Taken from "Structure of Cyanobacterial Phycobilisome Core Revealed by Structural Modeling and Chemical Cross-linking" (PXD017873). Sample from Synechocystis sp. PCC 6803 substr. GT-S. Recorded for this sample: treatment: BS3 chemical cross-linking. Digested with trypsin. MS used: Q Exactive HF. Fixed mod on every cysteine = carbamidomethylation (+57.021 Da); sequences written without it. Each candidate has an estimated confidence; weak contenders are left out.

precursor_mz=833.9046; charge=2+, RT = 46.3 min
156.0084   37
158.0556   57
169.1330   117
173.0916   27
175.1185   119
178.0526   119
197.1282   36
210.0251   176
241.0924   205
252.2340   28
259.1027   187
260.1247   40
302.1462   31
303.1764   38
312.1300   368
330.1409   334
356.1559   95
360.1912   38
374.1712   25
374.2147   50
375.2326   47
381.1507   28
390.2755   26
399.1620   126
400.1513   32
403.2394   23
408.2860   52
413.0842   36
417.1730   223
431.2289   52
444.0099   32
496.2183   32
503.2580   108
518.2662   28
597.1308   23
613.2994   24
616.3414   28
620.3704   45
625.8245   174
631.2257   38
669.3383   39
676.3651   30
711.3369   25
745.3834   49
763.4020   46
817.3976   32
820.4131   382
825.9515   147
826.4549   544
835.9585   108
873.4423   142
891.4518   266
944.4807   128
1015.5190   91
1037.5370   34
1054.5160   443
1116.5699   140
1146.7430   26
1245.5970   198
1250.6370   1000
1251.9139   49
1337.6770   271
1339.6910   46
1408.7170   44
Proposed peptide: [+43.0058]-NTASPVYAGSTAESLR (highly likely, 90%)
Chemical formula: C69H111N21O27
Theoretical neutral mass: 1665.7958 Da
Bonds covered: 11 of 15
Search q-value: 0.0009
Taxon: Synechocystis sp.
What each peak is: b1 158.0556, internal PV-28 169.1330, internal TA 173.0916, y1 175.1185, internal PV 197.1282, b2-18 241.0924, b2 259.1027, internal TAS 260.1247, a3 302.1462, b3-18 312.1300, b3 330.1409, internal PVY 360.1912, y3 375.2326, b4-18 399.1620, b4-17 400.1513, b4 417.1730, internal PVYA 431.2289, b5-18 496.2183, b6 613.2994, y12^2 625.8245, y13^2 669.3383, y6 676.3651, y7-18 745.3834, y7 763.4020, y8 820.4131, y9-18 873.4423, y9 891.4518, y10 1054.5160, y12 1250.6370, y13 1337.6770, y14 1408.7170